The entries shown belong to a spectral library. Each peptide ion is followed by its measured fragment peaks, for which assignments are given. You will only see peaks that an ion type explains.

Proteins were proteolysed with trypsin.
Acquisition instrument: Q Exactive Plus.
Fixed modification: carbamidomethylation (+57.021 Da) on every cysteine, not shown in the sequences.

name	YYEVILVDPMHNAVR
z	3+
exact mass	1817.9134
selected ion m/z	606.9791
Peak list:
136.08,1.00 (imm Y)
175.12,0.07 (y1)
185.16,0.14 (internal-VI-CO)
186.09,0.05 (internal-NA)
199.18,0.04 (internal-IL-CO)
201.12,0.15 (internal-EV-CO)
213.16,0.06 (internal-VI)
227.17,0.05 (internal-IL)
229.12,0.18 (internal-EV)
293.11,0.14 (internal-YE)
299.14,0.55 (a2)
326.24,0.04 (internal-VIL)
327.13,0.24 (b2)
342.20,0.11 (internal-EVI)
392.18,0.04 (internal-YEV)
412.71,0.12 (y7 2+)
456.18,0.06 (b3)
596.32,0.14 (y5)
824.42,0.90 (y7)
939.44,0.29 (y8)
1038.51,0.17 (y9)
1151.59,0.15 (y10)
Reliability: 99%

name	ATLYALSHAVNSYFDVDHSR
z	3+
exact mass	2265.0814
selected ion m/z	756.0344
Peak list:
173.09,0.31 (b2)
173.13,0.05 (internal-LS-CO)
175.12,0.15 (y1)
201.12,0.10 (internal-LS)
207.11,0.04 (internal-YA-CO)
209.10,0.15 (internal-HA)
225.10,0.18 (internal-SH)
235.11,0.05 (internal-YA)
249.16,0.17 (internal-LY-CO)
262.15,0.20 (y2)
268.17,0.68 (b3-H2O)
277.16,0.11 (internal-LY)
286.18,0.11 (b3)
296.13,0.15 (internal-SHA)
307.15,0.04 (y5 2+)
338.18,0.06 (internal-LSH)
348.19,0.10 (internal-LYA)
395.20,0.05 (internal-SHAV)
399.21,0.96 (y3)
409.22,0.11 (internal-ALSH)
421.25,0.04 (a4)
438.21,0.10 (y7 2+)
449.24,0.05 (b4)
502.26,0.04 (b5-H2O)
514.24,0.29 (y4)
613.30,0.66 (y5)
728.33,0.63 (y6)
773.85,0.05 (y13 2+)
817.38,0.12 (y14 2+)
875.40,1.00 (y7)
909.43,0.14 (y16 2+)
928.49,0.28 (b9)
990.96,0.14 (y17 2+)
1027.56,0.24 (b10)
1038.47,0.27 (y8)
1125.50,0.30 (y9)
1141.59,0.05 (b11)
1210.62,0.16 (b12-H2O)
1222.52,0.10 (y10-NH3)
1228.64,0.17 (b12)
1239.54,0.58 (y10)
1338.61,0.56 (y11)
1392.63,0.04 (y12-NH3)
1409.64,0.38 (y12)
Reliability: 99%